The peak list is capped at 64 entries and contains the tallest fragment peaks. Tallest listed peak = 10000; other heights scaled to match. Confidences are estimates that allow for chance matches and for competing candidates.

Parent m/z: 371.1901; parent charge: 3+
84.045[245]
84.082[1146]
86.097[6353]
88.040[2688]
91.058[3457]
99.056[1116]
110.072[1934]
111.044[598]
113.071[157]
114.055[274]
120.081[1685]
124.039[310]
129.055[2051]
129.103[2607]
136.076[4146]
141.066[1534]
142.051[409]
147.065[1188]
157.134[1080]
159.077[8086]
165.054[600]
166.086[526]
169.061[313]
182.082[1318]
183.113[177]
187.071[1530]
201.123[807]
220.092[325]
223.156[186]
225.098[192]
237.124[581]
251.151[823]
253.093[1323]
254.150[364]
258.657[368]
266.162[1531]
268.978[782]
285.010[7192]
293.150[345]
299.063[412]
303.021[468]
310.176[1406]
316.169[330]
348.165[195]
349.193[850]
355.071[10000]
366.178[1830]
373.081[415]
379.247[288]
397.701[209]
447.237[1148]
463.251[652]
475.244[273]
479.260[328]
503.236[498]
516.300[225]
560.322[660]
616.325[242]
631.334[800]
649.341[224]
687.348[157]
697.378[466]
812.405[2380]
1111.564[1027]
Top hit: DAIDHIHKY (confidence 0.99)
Modifications: none
Formula: C50H74N14O15
Mass error: +2.4 ppm
Intensity explained: 50%
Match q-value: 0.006
Taxon: Homo sapiens
Ions assigned: Imm-K-NH3 (84.082); Imm-L/I (86.097); a1 (88.040); Imm-H (110.072); Imm-Y (136.076); a2 (159.077); b2-H2O (169.061); y1 (182.082); b2 (187.071); internal HI-CO (223.156); internal DH-CO (225.098); internal HI (251.151); internal DH (253.093); internal HK (266.162); y2-NH3 (293.150); y2 (310.176); y5++ (349.193); internal IDH (366.178); internal IHK (379.247); y6-H2O++ (397.701); y3 (447.237); y7++ (463.251); internal IDHI (479.260); internal DHIH (503.236); y4 (560.322); y5 (697.378); y6 (812.405)

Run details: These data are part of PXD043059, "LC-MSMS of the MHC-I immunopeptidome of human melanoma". Biological source: Homo sapiens. Sample details: extract: MHC class I immunoprecipitated peptides. Which protease was used? None; the peptides were measured undigested. Which instrument? orbitrap.